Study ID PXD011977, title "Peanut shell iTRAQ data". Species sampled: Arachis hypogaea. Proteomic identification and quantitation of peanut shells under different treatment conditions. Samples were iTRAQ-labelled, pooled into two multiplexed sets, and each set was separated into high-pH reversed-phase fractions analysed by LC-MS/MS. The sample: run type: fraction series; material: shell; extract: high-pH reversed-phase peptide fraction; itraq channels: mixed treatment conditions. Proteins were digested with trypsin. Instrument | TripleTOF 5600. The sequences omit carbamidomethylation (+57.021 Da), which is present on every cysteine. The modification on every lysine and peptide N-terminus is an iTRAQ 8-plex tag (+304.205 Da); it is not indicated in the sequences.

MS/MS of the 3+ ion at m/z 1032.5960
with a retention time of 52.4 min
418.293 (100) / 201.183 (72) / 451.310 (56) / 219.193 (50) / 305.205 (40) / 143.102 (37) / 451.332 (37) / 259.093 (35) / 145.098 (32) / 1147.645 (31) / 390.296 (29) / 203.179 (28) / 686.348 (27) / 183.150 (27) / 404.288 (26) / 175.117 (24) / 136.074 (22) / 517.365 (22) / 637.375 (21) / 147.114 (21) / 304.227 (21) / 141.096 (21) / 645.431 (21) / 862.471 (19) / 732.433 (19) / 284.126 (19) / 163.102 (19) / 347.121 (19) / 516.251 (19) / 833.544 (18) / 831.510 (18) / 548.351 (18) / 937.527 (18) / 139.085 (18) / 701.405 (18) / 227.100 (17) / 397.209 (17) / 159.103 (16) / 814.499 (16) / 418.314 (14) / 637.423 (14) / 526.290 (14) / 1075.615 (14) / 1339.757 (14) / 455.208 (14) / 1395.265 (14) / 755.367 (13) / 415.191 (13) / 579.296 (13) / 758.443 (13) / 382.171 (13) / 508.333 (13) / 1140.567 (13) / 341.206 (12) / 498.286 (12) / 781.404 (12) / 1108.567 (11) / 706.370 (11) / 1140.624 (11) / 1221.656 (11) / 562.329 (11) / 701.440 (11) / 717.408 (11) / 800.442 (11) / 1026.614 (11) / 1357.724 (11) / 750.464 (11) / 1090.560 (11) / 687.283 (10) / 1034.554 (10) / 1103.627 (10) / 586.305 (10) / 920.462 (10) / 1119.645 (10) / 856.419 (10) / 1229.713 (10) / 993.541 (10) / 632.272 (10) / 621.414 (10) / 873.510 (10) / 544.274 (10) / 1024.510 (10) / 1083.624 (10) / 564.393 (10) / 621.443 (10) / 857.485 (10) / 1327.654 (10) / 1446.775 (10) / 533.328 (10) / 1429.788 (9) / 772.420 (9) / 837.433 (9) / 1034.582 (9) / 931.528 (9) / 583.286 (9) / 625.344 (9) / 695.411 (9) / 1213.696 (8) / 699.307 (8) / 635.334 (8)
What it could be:
#1 IPADIFAALEPIKDNEEAVK (confidence 0.90)
Mods: only the fixed ones
Molecular formula: C120[13C]21H231N32[15N]3O41
Intensity explained: 20%
Source protein: Methylenetetrahydrofolate reductase (Ahy_A01g003736, A0A445ETR1)
Precursor neutral mass: 3094.766 Da
Order taken from the database: P2-D4, F6-A8, L9-K13, N15-E16, A18-V19
Fragment matches:
451.310: y1+
621.414: y3+
750.464: y4+
993.541: y6+
1108.567: y7+
1339.757: y19++
418.293: b1+
701.405: b4+
814.499: b5+
1103.627: b8+
732.433: y4-H2O+
862.471: y5-NH3+
1090.560: y7-H2O+
931.528: y11-H2O++
390.296: a1+